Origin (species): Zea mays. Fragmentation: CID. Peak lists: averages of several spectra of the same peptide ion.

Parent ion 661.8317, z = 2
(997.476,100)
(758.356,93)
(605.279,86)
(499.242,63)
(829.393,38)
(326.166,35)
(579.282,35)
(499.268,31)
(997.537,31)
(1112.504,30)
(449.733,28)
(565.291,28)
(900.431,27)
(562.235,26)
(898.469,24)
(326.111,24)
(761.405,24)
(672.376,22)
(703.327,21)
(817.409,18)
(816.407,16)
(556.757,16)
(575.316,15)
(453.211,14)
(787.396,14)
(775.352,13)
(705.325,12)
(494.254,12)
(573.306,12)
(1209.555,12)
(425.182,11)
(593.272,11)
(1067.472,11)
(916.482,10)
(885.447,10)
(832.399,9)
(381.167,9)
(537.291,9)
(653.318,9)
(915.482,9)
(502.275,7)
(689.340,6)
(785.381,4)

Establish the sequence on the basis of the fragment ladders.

A precursor at m/z 661.8317 with charge 2+ means a neutral mass of 1321.649 Da.

Stepping through the y ions from the C-terminus, beginning from water plus a proton (19.018):
y? 326.111: +307.093 = residues left unassigned
y? 425.182: +99.071 = V
y? 562.235: +137.053 = H
y? 758.356: +196.121 = a gap that may be P + V (this step gives no order)
y? 829.393: +71.037 = A
y? 900.431: +71.038 = A
y? 997.476: +97.045 = P
y? 1112.504: +115.028 = D
y? 1209.555: +97.051 = P
Remainder from the last y ion to MH+: 113.10 = L/I

Reading from the N-terminal end, the b series starts at a proton (1.007):
b? 326.166: +325.159 = residues left unassigned
b? 494.254: +168.088 = a gap that may be A + P (this step gives no order)
b? 565.291: +71.037 = A
b? 761.405: +196.114 = a gap that may be P + V (this step gives no order)
b? 898.469: +137.064 = H
b? 997.537: +99.068 = V
Step from the final b ion to the whole peptide (MH+ - H2O): 307.11 = residues left unassigned

Reading, N- to C-terminus: LPDPAA[gap 196.114]HV[gap 307.093] (unresolved stretches are given as masses). I and L are not distinguished.

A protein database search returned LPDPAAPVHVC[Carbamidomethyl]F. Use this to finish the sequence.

196.114 Da is PV, whose residues add up to 196.121.
307.093 Da is C[Carbamidomethyl]F, whose residues add up to 307.099.
Its calculated mass is 1321.649 Da, and the precursor gives 1321.649.

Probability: 0.99
Peaks accounted for: 997.48 y9+ | 758.36 y6+ | 605.28 y11++ | 499.24 y9++ | 829.39 y7+ | 326.17 b3+ | 579.28 b11++ | 499.27 b10++ | 997.54 b10+ | 1112.50 y10+ | 449.73 b9++ | 565.29 b6+ | 900.43 y8+ | 562.24 y4+ | 898.47 b9+ | 326.11 y2+ | 761.41 b8+ | 556.76 y10++ | 494.25 b5+ | 573.31 int. PAAPVH | 1209.56 y11+ | 425.18 y3+ | 593.27 int. PVHVC[Carbamidomethyl] | 381.17 int. PDPA | 537.29 a6+ | 653.32 prec-NH3++